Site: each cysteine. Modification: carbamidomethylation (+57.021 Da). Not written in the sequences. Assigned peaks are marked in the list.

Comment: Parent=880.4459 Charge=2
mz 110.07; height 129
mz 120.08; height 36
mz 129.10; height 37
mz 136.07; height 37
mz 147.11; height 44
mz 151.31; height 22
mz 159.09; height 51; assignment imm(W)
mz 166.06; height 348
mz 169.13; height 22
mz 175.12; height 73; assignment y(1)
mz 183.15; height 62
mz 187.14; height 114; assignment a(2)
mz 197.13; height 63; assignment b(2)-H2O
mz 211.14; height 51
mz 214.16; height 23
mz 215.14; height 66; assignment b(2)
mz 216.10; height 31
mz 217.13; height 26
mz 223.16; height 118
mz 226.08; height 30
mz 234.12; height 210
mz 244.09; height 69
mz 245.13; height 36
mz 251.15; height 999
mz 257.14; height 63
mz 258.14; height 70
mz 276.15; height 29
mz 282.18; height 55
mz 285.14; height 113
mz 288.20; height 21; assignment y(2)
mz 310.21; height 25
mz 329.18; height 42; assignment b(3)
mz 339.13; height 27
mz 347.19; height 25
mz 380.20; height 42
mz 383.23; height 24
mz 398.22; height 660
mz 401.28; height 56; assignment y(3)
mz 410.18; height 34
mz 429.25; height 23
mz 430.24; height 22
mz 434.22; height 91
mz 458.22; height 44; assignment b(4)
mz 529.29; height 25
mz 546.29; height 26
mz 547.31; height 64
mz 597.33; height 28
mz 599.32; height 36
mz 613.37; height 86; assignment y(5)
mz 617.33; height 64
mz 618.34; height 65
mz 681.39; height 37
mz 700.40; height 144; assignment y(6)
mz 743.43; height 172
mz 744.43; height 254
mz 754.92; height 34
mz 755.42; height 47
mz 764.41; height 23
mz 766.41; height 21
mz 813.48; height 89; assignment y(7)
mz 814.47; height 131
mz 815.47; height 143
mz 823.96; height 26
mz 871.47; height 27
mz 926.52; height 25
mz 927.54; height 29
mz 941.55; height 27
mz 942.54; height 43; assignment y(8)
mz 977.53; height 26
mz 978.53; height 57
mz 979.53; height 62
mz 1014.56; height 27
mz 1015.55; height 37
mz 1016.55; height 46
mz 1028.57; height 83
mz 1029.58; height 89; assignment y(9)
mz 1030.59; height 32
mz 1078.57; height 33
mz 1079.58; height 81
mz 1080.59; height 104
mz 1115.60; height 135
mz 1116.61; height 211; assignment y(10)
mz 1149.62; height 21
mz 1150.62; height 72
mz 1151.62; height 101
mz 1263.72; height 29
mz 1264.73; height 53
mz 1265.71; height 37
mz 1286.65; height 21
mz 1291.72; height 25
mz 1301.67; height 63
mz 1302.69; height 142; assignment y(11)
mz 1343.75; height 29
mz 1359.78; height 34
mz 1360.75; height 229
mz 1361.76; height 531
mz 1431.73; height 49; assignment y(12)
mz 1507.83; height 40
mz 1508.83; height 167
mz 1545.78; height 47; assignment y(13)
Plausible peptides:
#1 TLNEWSSQ(deam)ISPDLIR	0.75
#2 TLNEWSSQISPDLIR via the M+1 peak	0.05
#3 something else	0.20
A deamidated peptide is hard to tell from a heavier isotope of the unmodified one.
Observed mass: 1758.877 Da

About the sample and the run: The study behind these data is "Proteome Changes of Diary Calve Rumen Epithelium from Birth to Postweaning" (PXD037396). This sample is of Bos taurus origin. Recorded for this sample: strain: Holstein; material: rumen epithelium. Proteins were digested with trypsin. How were the spectra acquired? On Q Exactive HF, using HCD.